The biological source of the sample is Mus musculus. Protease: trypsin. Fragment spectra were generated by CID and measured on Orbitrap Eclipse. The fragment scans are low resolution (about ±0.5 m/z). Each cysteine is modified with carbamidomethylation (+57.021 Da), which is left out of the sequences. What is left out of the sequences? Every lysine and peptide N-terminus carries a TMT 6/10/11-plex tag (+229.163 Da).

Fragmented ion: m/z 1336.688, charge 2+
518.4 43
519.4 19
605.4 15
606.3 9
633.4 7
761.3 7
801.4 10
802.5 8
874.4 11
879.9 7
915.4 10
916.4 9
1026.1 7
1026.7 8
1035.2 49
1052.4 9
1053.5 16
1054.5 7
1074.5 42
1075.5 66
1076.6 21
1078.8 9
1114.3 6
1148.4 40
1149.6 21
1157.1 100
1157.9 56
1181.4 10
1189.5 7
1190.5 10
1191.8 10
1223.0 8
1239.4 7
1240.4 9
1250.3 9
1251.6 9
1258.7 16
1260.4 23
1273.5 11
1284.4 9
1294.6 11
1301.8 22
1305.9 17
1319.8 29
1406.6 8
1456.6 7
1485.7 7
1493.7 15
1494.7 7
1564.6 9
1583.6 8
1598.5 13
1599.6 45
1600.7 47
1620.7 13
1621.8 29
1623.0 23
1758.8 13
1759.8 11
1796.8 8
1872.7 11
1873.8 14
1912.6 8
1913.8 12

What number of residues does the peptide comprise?
Length: 21 residues.

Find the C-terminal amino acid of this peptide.
K, that is, lysine.

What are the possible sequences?
MPFPVNHGASSEDSLLQDAAK
Reliability: 0.99

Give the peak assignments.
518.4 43 y3+
519.4 19 y3+ isotope
605.4 15 b3+
606.3 9 ?
633.4 7 y4+
761.3 7 y5+
801.4 10 b5+
802.5 8 ?
874.4 11 y6+
879.9 7 y15++
915.4 10 b6+
916.4 9 ?
1026.1 7 ?
1026.7 8 ?
1035.2 49 ?
1052.4 9 b7+
1053.5 16 ?
1054.5 7 ?
1074.5 42 y8+
1075.5 66 ?
1076.6 21 ?
1078.8 9 ?
1114.3 6 ?
1148.4 40 ?
1149.6 21 ?
1157.1 100 ?
1157.9 56 ?
1181.4 10 ?
1189.5 7 y9+
1190.5 10 ?
1191.8 10 ?
1223.0 8 ?
1239.4 7 ?
1240.4 9 ?
1250.3 9 ?
1251.6 9 ?
1258.7 16 ?
1260.4 23 ?
1273.5 11 ?
1284.4 9 ?
1294.6 11 ?
1301.8 22 ?
1305.9 17 ?
1319.8 29 ?
1406.6 8 ?
1456.6 7 ?
1485.7 7 ?
1493.7 15 ?
1494.7 7 ?
1564.6 9 ?
1583.6 8 ?
1598.5 13 b13+
1599.6 45 ?
1600.7 47 ?
1620.7 13 y14+
1621.8 29 ?
1623.0 23 ?
1758.8 13 ?
1759.8 11 ?
1796.8 8 ?
1872.7 11 ?
1873.8 14 ?
1912.6 8 ?
1913.8 12 ?

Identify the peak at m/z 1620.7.
You are looking at y14+ at m/z 1620.7, which corresponds to the last 14 residues (GASSEDSLLQDAAK), charge 1+.

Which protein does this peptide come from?
Ubiquitin carboxyl-terminal hydrolase isozyme L1 (Uchl1, Q9R0P9), residues 179 to 199.

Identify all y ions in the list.
y3, y4, y5, y6, y8, y9, y14 and y15.

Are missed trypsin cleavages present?
Count: 0.